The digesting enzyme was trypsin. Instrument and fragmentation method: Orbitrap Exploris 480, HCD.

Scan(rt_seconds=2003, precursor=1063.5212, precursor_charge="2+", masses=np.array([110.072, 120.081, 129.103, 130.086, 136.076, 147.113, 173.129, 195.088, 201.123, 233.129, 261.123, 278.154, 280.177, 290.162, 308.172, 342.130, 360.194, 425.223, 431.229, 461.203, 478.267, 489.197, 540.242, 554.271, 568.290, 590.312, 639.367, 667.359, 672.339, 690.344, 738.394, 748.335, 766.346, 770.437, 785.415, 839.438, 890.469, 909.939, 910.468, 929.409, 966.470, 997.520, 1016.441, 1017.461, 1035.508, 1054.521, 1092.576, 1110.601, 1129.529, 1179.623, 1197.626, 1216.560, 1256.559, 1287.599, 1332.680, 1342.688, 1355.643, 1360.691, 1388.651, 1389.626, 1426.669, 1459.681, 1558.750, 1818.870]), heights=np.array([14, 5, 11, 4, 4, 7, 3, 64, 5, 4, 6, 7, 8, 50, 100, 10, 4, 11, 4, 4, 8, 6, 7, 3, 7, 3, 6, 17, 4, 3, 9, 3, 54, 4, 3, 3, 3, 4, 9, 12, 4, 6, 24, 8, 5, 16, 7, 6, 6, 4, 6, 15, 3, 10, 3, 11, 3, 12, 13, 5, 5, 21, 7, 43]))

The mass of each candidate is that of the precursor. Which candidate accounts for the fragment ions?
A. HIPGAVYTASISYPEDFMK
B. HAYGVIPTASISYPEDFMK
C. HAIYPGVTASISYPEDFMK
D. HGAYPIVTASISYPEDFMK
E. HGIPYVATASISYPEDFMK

HGIPYVATASISYPEDFMK, labeled E. Match counts for b and y ions: 18 for A, 18 for B, 18 for C, 20 for D and 25 for E.

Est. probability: 99%
Peak labels: 110.07 [imm H] | 120.08 [imm F] | 129.10 [y1-H2O] | 130.09 [y1-NH3] | 136.08 [imm Y] | 147.11 [y1] | 173.13 [internal SI-CO] | 195.09 [b2] | 201.12 [internal SI] | 233.13 [internal PY-CO] | 261.12 [internal PY] | 278.15 [y2] | 280.18 [a3] | 290.16 [b3-H2O] | 308.17 [b3] | 342.13 [internal PED] | 360.19 [internal PYV] | 425.22 [y3] | 431.23 [internal GIPY] | 489.20 [internal PEDF] | 568.29 [b5] | 590.31 [b12-H2O^2] | 639.37 [a6] | 667.36 [b6] | 738.39 [b7] | 748.34 [y6-H2O] | 766.35 [y6] | 839.44 [b8] | 909.94 [y16^2] | 929.41 [y7] | 966.47 [y17^2] | 997.52 [b10] | 1016.44 [y8] | 1054.52 [precursor-H2O^2] | 1092.58 [b11-H2O] | 1110.60 [b11] | 1129.53 [y9] | 1179.62 [b12-H2O] | 1197.63 [b12] | 1216.56 [y10] | 1287.60 [y11] | 1342.69 [b13-H2O] | 1360.69 [b13] | 1388.65 [y12] | 1459.68 [y13] | 1558.75 [y14] | 1818.87 [y16]